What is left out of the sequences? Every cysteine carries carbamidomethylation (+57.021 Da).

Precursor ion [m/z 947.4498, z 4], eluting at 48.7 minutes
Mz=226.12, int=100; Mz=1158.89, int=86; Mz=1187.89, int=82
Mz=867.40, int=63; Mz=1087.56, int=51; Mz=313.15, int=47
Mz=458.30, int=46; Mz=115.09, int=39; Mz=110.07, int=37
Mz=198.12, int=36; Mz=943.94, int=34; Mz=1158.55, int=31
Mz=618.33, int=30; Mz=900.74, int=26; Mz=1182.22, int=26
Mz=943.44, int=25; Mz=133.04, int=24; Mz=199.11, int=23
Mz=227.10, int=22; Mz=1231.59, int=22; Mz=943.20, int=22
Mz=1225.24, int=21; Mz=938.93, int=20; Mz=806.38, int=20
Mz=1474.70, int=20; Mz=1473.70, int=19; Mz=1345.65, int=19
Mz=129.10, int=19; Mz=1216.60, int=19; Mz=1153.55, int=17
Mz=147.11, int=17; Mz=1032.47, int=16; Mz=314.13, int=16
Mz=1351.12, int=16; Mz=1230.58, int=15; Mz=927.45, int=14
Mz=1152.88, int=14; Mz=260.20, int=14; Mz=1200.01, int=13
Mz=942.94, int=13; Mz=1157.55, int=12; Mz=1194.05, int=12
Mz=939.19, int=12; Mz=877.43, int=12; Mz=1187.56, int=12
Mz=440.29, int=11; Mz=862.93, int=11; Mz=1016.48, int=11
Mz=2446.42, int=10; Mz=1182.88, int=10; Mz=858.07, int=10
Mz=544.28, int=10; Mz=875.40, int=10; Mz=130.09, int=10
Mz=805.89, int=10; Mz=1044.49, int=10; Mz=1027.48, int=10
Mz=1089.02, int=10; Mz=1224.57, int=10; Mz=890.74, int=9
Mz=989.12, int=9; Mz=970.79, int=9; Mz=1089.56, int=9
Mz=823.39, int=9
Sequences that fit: {"(ac)-SQGPQQRPPLLQQCCNELHQEEPLCVCPTLK": "fairly high, 90%"}
Modified residues: acetylation on the N-terminus | Molecular formula: C158H256N48O52S4 | Monoisotopic mass: 3785.7746 Da | Matched intensity: 36% | Bonds covered: 11 of 30 | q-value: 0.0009 | Precursor neutral mass: 3785.770 Da | Order not fixed by the main ion series: S1-E17, P23-L24, C25-V26, P28-T29
Peak assignments:
110.07 imm(H)
129.10 y1-H2O
130.09 y1-NH3
133.04 imm(C(cam))
147.11 y1
260.20 y2
440.29 y4-H2O
458.30 y4
544.28 y9 2+
618.33 y5
805.89 y13 2+
806.38 b7-H2O
877.43 y7
900.74 b22 3+
942.94 p-H2O 4+
943.20 p-NH3 4+
943.44 p-NH3 4+ iso1
970.79 b24 3+
1032.47 b17 2+
1087.56 y9
1089.02 b18 2+
1157.55 b19 2+
1216.60 y10
1345.65 y11
1473.70 y12
1474.70 y12 iso1

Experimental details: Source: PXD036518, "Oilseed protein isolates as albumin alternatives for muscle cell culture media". The sample: organism: Brassica napus; material: rapeseed protein isolate; extract: alkaline extraction, acid precipitation, soluble at pH 7.2, ultrafiltration 3 kDa. Proteins were cut into peptides with trypsin. Mass spectrometer Orbitrap Exploris 480, fragmentation HCD.